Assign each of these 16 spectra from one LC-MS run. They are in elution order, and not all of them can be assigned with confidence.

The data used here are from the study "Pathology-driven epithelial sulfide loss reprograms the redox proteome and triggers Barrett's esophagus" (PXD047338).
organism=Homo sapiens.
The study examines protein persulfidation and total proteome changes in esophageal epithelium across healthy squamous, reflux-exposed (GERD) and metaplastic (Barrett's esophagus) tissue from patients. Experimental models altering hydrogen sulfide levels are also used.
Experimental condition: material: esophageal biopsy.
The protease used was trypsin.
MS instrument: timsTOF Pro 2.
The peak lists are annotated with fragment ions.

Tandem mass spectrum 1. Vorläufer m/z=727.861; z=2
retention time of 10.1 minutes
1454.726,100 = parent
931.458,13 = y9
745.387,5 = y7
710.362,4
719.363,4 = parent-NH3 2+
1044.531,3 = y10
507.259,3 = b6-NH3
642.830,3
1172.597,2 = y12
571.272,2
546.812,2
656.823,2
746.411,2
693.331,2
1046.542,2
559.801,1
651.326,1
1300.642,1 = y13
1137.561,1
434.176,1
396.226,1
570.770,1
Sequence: GPQGALGEP[+15.9949]GKQGSR (35%)

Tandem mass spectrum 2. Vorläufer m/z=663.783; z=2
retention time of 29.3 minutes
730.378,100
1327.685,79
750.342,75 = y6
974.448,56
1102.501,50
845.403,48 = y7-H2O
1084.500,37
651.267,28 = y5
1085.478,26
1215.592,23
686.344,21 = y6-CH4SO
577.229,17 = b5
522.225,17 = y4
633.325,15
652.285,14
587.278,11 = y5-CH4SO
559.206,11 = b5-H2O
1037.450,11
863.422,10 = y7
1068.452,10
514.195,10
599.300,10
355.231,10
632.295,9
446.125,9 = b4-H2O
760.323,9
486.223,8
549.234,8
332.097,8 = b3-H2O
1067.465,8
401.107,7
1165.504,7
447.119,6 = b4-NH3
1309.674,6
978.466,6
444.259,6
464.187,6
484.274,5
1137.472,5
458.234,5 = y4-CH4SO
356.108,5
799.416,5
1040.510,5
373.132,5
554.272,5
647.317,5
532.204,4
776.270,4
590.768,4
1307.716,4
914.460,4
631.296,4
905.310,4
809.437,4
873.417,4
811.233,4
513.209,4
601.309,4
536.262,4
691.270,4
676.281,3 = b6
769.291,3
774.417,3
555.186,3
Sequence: EGM[+31.9898]NIVEAM[+15.9949]ER (35%)

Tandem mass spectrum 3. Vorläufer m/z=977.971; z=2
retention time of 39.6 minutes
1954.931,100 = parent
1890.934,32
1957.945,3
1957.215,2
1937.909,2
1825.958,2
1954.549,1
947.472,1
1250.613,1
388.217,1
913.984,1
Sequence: SGTGIAAM[+31.9898]SVM[+15.9949]RPEQIMK (15%) / SGTGIAAM[+31.9898]SVMRPEQIM[+15.9949]K (10%) / SGTGIAAMSVM[+31.9898]RPEQIM[+15.9949]K (10%)

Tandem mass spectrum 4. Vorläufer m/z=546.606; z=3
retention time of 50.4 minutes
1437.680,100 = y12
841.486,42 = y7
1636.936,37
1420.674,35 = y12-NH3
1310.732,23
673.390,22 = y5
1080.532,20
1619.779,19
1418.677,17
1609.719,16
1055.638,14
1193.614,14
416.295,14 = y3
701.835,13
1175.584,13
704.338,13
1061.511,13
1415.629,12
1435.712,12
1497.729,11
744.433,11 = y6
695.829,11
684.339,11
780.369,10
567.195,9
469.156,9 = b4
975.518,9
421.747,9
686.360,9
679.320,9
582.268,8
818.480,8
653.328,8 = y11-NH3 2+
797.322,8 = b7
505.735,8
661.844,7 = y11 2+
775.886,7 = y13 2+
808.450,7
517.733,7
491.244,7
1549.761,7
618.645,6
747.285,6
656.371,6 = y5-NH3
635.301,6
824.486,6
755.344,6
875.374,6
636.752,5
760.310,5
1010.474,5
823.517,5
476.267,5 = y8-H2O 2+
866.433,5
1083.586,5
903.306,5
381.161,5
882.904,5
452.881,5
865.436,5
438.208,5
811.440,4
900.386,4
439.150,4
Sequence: SLDEISQPAQELKR + an aluminium ion in place of three protons (+23.958 Da) (site open) (90%)

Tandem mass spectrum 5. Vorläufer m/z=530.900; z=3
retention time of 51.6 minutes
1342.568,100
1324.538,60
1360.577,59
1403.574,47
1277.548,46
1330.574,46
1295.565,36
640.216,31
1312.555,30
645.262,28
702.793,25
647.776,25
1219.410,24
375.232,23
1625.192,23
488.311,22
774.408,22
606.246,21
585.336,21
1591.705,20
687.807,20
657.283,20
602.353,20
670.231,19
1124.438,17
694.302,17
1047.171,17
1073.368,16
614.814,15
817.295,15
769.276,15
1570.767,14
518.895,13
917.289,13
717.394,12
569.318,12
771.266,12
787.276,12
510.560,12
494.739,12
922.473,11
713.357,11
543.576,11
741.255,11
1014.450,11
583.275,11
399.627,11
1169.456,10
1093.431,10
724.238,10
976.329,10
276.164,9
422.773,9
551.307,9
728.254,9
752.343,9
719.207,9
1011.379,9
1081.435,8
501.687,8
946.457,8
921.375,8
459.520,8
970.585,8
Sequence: unassigned

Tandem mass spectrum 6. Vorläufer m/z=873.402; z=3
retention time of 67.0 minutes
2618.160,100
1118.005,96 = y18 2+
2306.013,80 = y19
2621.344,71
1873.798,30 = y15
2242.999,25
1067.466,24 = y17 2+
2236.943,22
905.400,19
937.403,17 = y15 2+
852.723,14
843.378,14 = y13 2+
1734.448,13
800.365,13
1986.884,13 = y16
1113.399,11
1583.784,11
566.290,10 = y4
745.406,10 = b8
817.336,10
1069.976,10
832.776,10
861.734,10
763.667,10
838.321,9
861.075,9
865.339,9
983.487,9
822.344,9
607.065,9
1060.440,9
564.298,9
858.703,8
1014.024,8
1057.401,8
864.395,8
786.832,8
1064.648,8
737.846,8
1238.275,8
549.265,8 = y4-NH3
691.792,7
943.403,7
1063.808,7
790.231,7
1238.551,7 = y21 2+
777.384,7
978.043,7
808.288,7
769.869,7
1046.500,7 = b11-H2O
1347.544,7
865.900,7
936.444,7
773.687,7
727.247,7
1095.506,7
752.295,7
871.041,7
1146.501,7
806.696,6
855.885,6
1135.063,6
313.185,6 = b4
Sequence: AAGLATM[+15.9949]ISTMRPDIDNM[+31.9898]DEYVR (30%) / AAGLATM[+15.9949]ISTM[+31.9898]RPDIDNMDEYVR (5%)

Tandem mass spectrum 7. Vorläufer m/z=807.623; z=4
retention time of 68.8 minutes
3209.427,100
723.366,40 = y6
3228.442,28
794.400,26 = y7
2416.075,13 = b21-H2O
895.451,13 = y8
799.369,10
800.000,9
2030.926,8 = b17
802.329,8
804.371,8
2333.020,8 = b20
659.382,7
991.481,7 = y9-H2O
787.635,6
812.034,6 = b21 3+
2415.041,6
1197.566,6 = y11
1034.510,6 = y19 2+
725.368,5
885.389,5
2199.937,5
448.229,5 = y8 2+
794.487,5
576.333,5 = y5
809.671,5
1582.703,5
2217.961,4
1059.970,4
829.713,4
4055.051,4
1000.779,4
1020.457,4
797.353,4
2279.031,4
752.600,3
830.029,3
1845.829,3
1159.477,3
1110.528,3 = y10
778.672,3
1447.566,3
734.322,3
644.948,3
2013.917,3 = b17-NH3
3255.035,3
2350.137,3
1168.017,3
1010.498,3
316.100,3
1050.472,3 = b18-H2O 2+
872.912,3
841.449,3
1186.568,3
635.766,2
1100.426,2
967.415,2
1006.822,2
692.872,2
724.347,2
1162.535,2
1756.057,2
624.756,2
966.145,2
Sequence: DAEEW[+15.9949]FHTKSAELNKEVSTNTAM[+15.9949]IQTSK (30%)

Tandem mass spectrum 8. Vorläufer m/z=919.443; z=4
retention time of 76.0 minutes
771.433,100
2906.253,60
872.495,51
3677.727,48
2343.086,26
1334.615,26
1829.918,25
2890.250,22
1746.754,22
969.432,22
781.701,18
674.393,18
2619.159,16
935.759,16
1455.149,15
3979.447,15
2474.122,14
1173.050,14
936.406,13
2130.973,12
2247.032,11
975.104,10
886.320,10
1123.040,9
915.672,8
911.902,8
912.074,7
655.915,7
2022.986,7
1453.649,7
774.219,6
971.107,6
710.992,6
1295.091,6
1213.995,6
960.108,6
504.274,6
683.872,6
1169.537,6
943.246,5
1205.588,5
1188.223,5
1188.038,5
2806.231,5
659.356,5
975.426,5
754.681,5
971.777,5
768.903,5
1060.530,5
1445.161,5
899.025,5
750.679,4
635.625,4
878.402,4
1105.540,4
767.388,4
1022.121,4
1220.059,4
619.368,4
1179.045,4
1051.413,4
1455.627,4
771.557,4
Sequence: unknown

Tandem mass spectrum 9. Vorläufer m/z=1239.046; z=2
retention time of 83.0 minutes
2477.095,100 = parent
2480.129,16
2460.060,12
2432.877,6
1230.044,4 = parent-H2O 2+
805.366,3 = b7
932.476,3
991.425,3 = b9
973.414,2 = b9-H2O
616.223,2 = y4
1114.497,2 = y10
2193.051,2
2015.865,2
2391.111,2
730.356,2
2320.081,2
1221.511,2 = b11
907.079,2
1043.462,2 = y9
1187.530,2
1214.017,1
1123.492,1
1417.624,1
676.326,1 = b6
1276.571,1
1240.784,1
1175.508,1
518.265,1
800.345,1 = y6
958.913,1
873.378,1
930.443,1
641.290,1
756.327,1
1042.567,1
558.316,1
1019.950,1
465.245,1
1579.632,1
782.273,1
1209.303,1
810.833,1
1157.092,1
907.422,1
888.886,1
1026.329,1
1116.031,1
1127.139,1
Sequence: SFVEVNEEGTEAAAATAAIM[+15.9949]MM[+31.9898]R (15%) / SFVEVNEEGTEAAAATAAIM[+15.9949]M[+31.9898]MR (15%) / SFVEVNEEGTEAAAATAAIMM[+31.9898]M[+15.9949]R (10%)

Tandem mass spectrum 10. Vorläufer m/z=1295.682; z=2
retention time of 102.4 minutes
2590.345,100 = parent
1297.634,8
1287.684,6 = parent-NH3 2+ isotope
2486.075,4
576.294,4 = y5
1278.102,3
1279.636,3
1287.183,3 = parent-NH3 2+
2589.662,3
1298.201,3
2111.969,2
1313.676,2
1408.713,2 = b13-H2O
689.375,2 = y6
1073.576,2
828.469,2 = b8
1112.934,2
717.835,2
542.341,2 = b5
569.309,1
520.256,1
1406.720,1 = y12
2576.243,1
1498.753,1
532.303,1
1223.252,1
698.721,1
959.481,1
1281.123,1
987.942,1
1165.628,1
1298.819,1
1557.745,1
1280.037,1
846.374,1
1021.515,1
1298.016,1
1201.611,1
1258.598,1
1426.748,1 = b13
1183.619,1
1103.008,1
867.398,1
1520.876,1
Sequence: IITITGTQDQIQNAQYLLQN[+0.9840]SVK (35%) / IITITGTQDQIQNAQYLLQ[+0.9840]NSVK (10%)

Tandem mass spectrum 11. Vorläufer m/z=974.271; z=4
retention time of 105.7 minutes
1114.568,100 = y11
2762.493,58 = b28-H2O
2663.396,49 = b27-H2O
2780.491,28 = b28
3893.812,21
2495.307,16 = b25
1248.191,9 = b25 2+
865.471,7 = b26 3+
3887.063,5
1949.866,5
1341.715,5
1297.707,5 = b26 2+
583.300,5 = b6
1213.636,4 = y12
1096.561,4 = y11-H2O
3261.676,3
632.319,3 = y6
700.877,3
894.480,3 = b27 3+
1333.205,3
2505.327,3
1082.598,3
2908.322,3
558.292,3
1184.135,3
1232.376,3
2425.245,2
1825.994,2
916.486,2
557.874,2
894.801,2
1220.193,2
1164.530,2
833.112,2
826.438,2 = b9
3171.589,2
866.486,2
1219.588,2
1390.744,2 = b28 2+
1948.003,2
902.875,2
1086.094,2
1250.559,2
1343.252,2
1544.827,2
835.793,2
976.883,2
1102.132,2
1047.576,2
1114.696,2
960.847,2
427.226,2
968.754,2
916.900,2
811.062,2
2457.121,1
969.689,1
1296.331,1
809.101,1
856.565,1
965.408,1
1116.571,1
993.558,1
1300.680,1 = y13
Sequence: VSAPEVSVGHK[+14.0157]GGKPGLTIQAPQLEVSVPSANIEGLEGK (10%) / VSAPEVSVGHKGGK[+14.0157]PGLTIQAPQLEVSVPSANIEGLEGK (10%) / VSAPEVSVGHKGGKPGLTIQAPQLE[+14.0157]VSVPSANIEGLEGK (10%)

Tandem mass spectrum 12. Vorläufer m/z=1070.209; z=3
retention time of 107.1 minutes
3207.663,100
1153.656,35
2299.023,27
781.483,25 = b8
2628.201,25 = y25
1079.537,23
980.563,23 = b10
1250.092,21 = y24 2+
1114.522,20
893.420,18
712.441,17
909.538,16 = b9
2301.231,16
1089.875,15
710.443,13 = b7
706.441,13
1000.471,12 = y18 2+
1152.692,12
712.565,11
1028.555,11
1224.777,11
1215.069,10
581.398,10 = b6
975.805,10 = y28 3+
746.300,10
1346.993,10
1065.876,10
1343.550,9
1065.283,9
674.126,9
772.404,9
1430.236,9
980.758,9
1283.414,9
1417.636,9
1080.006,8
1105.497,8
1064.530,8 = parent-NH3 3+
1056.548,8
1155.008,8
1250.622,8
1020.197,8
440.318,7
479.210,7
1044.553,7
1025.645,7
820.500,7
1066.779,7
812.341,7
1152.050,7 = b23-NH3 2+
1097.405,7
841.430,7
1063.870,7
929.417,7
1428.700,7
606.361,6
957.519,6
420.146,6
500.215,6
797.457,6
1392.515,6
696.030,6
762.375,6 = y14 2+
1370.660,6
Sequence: VALALLEAQAATGTIM[+15.9949]DPHSPESLSVDEAVR[+0.9840] (35%)

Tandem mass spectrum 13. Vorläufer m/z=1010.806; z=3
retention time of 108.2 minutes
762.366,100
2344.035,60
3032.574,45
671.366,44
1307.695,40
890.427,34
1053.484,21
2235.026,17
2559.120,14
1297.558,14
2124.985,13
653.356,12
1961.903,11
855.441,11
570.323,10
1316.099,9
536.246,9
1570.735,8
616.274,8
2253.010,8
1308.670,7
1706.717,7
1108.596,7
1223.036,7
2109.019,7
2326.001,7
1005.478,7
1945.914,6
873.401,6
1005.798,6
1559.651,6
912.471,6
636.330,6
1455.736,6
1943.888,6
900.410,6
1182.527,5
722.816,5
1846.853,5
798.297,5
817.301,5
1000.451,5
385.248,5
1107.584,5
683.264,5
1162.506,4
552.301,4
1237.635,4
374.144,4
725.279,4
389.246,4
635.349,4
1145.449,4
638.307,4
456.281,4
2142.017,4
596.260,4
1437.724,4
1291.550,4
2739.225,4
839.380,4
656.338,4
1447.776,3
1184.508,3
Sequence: none found

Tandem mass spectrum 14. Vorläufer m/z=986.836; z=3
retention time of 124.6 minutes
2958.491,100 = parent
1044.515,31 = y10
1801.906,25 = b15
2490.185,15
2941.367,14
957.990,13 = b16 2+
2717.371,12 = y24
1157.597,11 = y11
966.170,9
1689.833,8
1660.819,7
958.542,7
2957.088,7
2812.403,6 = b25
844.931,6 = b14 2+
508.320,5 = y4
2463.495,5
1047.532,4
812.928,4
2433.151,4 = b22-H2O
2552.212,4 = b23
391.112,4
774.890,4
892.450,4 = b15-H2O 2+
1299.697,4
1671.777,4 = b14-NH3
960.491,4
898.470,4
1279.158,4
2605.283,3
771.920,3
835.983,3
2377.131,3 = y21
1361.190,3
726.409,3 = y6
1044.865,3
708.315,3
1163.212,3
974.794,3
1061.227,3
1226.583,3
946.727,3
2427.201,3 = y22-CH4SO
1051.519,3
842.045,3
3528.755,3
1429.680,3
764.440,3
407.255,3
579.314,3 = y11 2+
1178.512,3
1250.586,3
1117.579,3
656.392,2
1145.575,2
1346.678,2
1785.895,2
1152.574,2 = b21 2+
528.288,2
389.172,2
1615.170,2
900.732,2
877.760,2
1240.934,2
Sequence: IQLINNM[+31.9898]LDKVNEMIIGGGM[+15.9949]AFTFLK (25%) / IQLINNMLDKVNEM[+31.9898]IIGGGM[+15.9949]AFTFLK (15%)

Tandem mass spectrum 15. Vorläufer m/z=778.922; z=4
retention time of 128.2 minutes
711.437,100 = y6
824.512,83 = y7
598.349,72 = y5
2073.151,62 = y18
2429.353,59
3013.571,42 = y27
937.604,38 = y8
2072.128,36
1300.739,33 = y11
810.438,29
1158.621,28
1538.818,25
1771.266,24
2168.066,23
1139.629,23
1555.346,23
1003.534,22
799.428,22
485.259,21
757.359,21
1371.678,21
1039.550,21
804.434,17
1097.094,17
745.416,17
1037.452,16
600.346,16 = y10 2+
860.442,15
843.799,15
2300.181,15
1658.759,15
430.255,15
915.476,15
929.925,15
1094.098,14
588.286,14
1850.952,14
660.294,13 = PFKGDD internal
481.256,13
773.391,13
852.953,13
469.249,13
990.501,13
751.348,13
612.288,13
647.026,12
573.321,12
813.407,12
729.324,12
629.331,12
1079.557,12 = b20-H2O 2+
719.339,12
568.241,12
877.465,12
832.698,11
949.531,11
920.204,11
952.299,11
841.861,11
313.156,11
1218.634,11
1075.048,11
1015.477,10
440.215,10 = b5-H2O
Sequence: VAEGTQVLELPFKGDDITM[+31.9898]VLILPKPEK (40%)

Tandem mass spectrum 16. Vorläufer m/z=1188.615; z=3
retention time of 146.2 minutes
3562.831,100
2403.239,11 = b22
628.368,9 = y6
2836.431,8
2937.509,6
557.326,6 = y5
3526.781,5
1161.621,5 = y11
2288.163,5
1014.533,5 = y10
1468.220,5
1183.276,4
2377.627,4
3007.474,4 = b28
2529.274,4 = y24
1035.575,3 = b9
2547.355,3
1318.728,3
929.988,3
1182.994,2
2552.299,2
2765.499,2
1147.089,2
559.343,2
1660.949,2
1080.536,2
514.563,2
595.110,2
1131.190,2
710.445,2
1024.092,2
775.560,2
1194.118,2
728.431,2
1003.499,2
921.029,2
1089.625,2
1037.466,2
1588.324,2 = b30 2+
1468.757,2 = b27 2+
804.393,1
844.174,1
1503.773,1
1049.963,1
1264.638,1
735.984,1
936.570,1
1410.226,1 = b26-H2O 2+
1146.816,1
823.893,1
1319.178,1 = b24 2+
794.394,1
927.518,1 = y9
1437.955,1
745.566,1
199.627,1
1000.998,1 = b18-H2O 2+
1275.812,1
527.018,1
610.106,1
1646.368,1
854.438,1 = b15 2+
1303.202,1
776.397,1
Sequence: LKPYVSYLAPESEETPLTAAQ[+0.9840]LFSEAVAPAIEK (45%) / LKPYVSYLAPESEETPLTAAQLFSEAVAPAIEK selected as M+1 (30%)